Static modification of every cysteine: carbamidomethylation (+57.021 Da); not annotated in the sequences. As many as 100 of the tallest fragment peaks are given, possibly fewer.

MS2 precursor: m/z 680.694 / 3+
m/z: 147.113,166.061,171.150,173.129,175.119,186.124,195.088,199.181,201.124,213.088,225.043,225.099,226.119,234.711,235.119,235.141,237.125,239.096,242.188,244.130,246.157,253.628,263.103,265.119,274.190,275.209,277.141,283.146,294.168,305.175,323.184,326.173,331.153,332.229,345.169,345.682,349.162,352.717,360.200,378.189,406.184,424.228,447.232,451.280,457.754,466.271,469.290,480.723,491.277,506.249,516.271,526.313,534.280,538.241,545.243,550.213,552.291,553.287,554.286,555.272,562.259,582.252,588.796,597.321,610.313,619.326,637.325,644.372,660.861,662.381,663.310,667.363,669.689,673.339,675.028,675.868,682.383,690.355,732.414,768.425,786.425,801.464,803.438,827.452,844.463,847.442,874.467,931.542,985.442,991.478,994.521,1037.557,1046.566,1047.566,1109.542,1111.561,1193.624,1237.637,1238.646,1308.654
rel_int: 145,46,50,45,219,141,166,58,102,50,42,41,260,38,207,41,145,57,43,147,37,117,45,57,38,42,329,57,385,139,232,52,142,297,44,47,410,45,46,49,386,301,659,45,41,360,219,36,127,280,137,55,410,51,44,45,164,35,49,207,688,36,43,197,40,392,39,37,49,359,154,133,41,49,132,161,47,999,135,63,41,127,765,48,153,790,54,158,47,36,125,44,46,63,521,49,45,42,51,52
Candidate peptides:
#1 HRPDLIDFDKLKDSNAR - 99%
Matched intensity: 57%
Bond coverage: 14 of 16
From protein: Spectrin beta chain, erythrocytic (SPTB, P11277)
Organism: Homo sapiens
Order not shown by the fragments: H1-R2, P3-D4
Assignments:
- y1, 175.119
- int PD, 213.088
- int KL, 242.188
- int DK, 244.130
- y2, 246.157
- b4^2, 253.628
- int DF, 263.103
- b2-17, 277.141
- b2, 294.168
- int PDL, 326.173
- y6^2, 345.682
- y3, 360.200
- b7^2, 424.228
- y4, 447.232
- y8-17^2, 457.754
- y8^2, 466.271
- b4, 506.249
- int PDLID, 554.286
- b9^2, 555.272
- y5, 562.259
- y10^2, 597.321
- b10-18^2, 610.313
- b5, 619.326
- precursor-17^3, 675.028
- b11^2, 675.868
- y6, 690.355
- b6, 732.414
- y7, 803.438
- b7, 847.442
- y8, 931.542
- b8, 994.521
- y9, 1046.566
- b9, 1109.542
- y10, 1193.624
- b10, 1237.637
- b10+i, 1238.646
- y11, 1308.654

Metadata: This one is from Homo sapiens. Sample conditions: material: lung tissue; clinical group: adjacent non-tumor lung; method: label-free LC-MS/MS, Q Exactive, basic reversed-phase fractionation; fraction: bRPLC fraction 09. Proteins were cut into peptides with trypsin. Frag. method: HCD.